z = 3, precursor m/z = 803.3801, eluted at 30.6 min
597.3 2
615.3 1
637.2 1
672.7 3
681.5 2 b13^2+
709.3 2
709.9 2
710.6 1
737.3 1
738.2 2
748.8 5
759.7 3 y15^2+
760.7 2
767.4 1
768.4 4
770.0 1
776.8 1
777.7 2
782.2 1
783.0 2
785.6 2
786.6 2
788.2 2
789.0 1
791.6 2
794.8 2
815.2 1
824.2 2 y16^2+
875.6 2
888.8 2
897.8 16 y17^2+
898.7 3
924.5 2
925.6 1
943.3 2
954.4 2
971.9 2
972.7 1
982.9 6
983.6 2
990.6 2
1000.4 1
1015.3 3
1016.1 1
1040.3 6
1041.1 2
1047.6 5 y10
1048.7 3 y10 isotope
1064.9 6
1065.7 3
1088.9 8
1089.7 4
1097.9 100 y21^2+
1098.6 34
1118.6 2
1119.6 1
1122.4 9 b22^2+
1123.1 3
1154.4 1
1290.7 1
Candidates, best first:
1. TIDDGIFEVKATAGDTHLGGEDF	0.99
PTMs: none
Formula: C105H158N26O39
Precursor error: +0.2 ppm
Share of listed intensity explained: 48%
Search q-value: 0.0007
Residues the ladder does not order: T1-I2, D3-I6, V9-A13, G14-D22

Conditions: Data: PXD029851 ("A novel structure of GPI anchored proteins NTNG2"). Organism of origin: Homo sapiens. Protein cleavage by chymotrypsin. For these measurements the instrument was LTQ Orbitrap Velos. Fragments were measured at unit resolution, so match them within 0.5 m/z.